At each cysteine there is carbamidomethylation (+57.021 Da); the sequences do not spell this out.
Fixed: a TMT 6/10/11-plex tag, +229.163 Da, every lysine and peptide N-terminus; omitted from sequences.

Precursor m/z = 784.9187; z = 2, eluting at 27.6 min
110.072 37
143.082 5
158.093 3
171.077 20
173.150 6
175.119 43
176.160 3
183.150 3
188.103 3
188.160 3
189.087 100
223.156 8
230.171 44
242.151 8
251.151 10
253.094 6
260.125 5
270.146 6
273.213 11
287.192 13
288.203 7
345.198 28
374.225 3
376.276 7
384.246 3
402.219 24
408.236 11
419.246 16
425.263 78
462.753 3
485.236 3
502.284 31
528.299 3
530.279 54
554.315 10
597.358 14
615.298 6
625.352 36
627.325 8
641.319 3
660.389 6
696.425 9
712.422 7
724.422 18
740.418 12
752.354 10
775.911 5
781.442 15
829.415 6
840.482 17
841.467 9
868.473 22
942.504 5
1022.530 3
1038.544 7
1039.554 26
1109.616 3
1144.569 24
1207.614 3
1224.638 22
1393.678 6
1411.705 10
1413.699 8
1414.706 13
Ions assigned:
y1	175.119
y2	288.203
y3	425.263
y7	829.415
y9	1039.554
y11	1224.638
b1	345.198
b2	402.219
b3	530.279
b4	627.325
b5	740.418
b6	841.467
b7	942.504
b9	1144.569
b10 2+	641.319
y1-NH3	158.093
y3-NH3	408.236
y8-H2O 2+	462.753
y9-NH3	1022.530
y11-NH3	1207.614
a2	374.225
a3	502.284
a5	712.422
p-H2O 2+	775.911
internal-TS-H2O	171.077
internal-TS	189.087
internal-HI-CO	223.156
internal-HI	251.151
internal-DH	253.094
internal-PLTTSD	615.298
imm(H)	110.072
cleaved tag	230.171
Likeliest peptide: DGQPLTTSDHIR - very strong
Chemical formula: C63[13C]4H110N19[15N]O23
Calculated monoisotopic mass: 1567.8157 Da
Precursor error: +4.5 ppm
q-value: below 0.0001
Measured neutral mass: 1567.823 Da

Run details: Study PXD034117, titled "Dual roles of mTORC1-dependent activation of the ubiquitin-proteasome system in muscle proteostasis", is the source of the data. In terms of species, the sample is from Mus musculus. The sample: material: skeletal muscle. Proteins were proteolysed with trypsin. The instrument in this experiment was Q Exactive HF.